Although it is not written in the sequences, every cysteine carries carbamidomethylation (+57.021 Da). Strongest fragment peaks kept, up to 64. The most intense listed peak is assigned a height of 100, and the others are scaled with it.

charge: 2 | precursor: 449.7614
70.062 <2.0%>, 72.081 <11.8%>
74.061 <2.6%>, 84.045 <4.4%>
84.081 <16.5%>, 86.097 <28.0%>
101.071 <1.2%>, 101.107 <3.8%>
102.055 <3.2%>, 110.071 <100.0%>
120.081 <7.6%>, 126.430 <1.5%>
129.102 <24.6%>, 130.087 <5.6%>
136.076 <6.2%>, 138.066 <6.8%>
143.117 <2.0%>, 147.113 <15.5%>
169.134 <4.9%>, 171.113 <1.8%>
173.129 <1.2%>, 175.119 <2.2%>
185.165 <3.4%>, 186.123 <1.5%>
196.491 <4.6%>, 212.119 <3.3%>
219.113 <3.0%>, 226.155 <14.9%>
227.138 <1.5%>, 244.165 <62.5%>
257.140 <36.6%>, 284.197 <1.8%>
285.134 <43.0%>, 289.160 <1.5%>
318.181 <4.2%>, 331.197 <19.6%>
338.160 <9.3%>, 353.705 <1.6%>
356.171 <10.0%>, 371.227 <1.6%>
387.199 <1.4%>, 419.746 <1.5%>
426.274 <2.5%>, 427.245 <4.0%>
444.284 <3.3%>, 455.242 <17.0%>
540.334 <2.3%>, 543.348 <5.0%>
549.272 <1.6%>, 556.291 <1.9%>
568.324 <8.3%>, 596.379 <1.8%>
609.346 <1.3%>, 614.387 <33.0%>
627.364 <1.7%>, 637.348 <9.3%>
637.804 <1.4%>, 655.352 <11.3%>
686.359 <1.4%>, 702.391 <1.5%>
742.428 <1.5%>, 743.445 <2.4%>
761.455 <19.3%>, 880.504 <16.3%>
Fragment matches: 147.11 = y_1 +K | 244.17 = y_2 +P | 331.20 = y_3 +S | 444.28 = y_4 +L | 543.35 = y_5 +V | 614.39 = y_6 +A | 761.46 = y_7 +F | 285.13 = b_2 +HF | 356.17 = b_3 +A | 455.24 = b_4 +V | 568.32 = b_5 +L | 655.35 = b_6 +S | 129.10 = y_1-H2O | 130.09 = y_1-NH3 | 226.16 = y_2-H2O | 227.14 = y_2-NH3 | 426.27 = y_4-H2O | 596.38 = y_6-H2O | 743.45 = y_7-H2O | 338.16 = b_3-H2O | 637.35 = b_6-H2O | 257.14 = a_2 | 427.25 = a_4 | 627.36 = a_6 | 143.12 = AV-CO internal | 171.11 = AV internal | 219.11 = FA internal | 284.20 = AVL internal | 318.18 = FAV internal | 371.23 = AVLS internal | 72.08 = V immonium | 84.08 = K-NH3 immonium | 86.10 = L/I immonium | 101.11 = K immonium | 110.07 = H immonium | 120.08 = F immonium
Proposed sequence: HFAVLSPK (secure, 99%)
Error: +1.1 ppm
Intensity explained: 87%
Backbone bonds with an ion: 7 of 7
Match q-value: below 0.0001
From protein: Uncharacterized protein (SMACR_03768, A0A8S8ZCQ9)
Location: 278-285
Organism: Sordaria macrospora
Measured neutral mass: 897.508 Da

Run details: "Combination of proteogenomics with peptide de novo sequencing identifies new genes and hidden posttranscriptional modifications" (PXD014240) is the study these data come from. Material from Sordaria macrospora was analysed. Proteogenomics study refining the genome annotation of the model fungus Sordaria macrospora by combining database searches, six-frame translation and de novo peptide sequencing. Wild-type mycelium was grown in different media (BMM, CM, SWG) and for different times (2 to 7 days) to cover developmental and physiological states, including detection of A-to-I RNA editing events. Sample conditions: strain: R19027 (wild type); genotype: wild type; genome: PRJNA391581; material: mycelium; time: 7 days; medium: BMM liquid medium; method: trypsin digestion, pH 8. Enzyme: trypsin.